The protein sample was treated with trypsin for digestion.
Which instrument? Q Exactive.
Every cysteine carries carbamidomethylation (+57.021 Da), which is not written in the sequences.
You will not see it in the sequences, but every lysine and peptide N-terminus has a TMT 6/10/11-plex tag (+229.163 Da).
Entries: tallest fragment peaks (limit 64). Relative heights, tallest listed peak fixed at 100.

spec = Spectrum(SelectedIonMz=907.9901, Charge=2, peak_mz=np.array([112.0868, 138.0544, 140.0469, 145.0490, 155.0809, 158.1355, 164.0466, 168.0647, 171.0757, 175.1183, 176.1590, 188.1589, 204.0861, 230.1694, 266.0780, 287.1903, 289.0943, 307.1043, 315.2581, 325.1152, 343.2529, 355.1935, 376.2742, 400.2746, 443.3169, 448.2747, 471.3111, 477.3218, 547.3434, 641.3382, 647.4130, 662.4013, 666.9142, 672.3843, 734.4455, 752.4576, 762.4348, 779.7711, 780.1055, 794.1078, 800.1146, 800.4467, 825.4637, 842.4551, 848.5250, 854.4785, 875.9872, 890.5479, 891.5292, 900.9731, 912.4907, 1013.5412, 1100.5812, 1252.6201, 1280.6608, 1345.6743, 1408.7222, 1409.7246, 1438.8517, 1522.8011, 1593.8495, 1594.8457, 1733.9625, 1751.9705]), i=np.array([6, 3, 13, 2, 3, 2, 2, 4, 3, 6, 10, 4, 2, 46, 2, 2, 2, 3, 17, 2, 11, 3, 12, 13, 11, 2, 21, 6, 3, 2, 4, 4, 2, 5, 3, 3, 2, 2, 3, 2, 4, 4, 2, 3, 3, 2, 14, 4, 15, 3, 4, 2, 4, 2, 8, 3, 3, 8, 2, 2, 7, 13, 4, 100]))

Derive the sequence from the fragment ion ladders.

The neutral mass calculated from the precursor m/z 907.9901 and charge 2+ is 1813.966 Da.

y ladder, starting at 19.018 for water plus a proton, read from the C-terminus:
y1 376.2742: +357.2564 = K(+229.16)
y2 477.3218: +101.0476 = T
y4 662.4013: +185.0795 = perhaps A + N, or G + Q (order unknown)
y5 825.4637: +163.0624 = Y
y6 912.4907: +87.0270 = S
y7 1013.5412: +101.0505 = T
y8 1100.5812: +87.0400 = S
Delta mass, final y ion to intact peptide (MH+): 714.39 = a gap (residues unknown)

In the b series, reading runs from the N-terminus and begins at a proton (1.007):
b1 343.2529: +342.2456 = L/I with the terminal +229.16
b2 400.2746: +57.0217 = G
b3 471.3111: +71.0365 = A

Between the cleavages of b 471.3111 and y 1100.5812, by the precursor mass: 244.09 = perhaps D + E, or M(+15.99) + P (order unknown)

Result: LGA{244.09}STSY{185.0795}TK, incomplete where a mass is shown. Mass does not tell L from I, so L stands for either.

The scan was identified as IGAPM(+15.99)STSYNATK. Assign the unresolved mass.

PM(+15.99) weighs 244.088, for the gap of 244.09.
NA weighs 185.080, for the gap of 185.0795.
Whole peptide: calculated 1813.965 Da, measured 1813.966.

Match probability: 0.99
Identified fragments:
y(1): 376.2742
y(2): 477.3218
y(4): 662.4013
y(5): 825.4637
y(6): 912.4907
y(7): 1013.5412
y(8): 1100.5812
b(1): 343.2529
b(2): 400.2746
b(3): 471.3111
y(10)-CH4SO: 1280.6608
y(12)-CH4SO: 1408.7222
a(1): 315.2581
a(3): 443.3169
parent-CH4SO++: 875.9872
whole tag: 230.1694